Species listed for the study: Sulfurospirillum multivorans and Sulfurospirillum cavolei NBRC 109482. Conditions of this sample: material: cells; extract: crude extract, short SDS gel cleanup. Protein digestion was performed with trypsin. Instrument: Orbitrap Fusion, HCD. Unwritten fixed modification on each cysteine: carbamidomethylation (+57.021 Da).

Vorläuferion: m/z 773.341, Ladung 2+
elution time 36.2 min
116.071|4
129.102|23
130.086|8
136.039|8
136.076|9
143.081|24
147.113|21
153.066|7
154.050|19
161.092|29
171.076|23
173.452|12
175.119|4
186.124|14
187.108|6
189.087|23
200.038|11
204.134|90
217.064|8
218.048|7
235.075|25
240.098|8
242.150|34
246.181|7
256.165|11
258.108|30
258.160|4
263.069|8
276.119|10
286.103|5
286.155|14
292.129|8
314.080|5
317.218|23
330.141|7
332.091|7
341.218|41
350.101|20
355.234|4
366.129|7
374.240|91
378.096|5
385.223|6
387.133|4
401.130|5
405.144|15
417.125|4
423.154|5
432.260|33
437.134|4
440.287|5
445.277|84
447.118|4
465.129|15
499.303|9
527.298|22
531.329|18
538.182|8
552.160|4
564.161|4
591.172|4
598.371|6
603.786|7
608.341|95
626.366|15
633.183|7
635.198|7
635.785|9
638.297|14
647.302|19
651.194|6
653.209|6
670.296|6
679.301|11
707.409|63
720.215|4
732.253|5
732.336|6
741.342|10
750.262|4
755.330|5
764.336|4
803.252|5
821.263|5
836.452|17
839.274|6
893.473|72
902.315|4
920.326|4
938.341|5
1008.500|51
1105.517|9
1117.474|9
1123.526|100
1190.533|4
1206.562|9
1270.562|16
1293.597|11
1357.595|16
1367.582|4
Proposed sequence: TSSM[Oxidation]DDGEVYAGLGK
Match probability: 0.99
Could also be: -
PTMs: oxidation on M4
Calculated mass: 1544.6665 Da
Intensity explained: 74%
Cleavages seen: 13 of 14
Protein match: Porin (SMUL_3013, A0AA86DZD5)
Protein positions: 285-299
Organism: Sulfurospirillum multivorans
Termini: one end was not made by the enzyme
Residues the ladder does not order: T1-S2
Peak labels: {"147.113": "y1", "204.134": "y2", "317.218": "y3", "374.240": "y4", "445.277": "y5", "608.341": "y6", "707.409": "y7", "836.452": "y8", "893.473": "y9", "1008.500": "y10", "1123.526": "y11", "1270.562": "y12", "635.785": "y12^2+", "1357.595": "y13", "679.301": "y13^2+", "189.087": "b2", "276.119": "b3", "423.154": "b4", "538.182": "b5", "653.209": "b6", "839.274": "b8", "938.341": "b9", "129.102": "y1-H2O", "130.086": "y1-NH3", "186.124": "y2-H2O", "187.108": "y2-NH3", "1105.517": "y11-H2O", "1206.562": "y12-CH4SO", "603.786": "y12-CH4SO^2+", "1293.597": "y13-CH4SO", "647.302": "y13-CH4SO^2+", "670.296": "y13-H2O^2+", "171.076": "b2-H2O", "258.108": "b3-H2O", "405.144": "b4-H2O", "635.198": "b6-H2O", "821.263": "b8-H2O", "920.326": "b9-H2O", "161.092": "a2", "741.342": "parent-CH4SO^2+", "764.336": "parent-H2O^2+", "217.064": "int SM[Oxidation]-H2O", "235.075": "int SM[Oxidation]", "242.150": "int AGL", "263.069": "int M[Oxidation]D", "292.129": "int YAG", "332.091": "int SM[Oxidation]D-H2O", "350.101": "int SM[Oxidation]D", "378.096": "int M[Oxidation]DD", "417.125": "int DDGE", "437.134": "int SSM[Oxidation]D", "465.129": "int SM[Oxidation]DD", "136.076": "immonium Y"}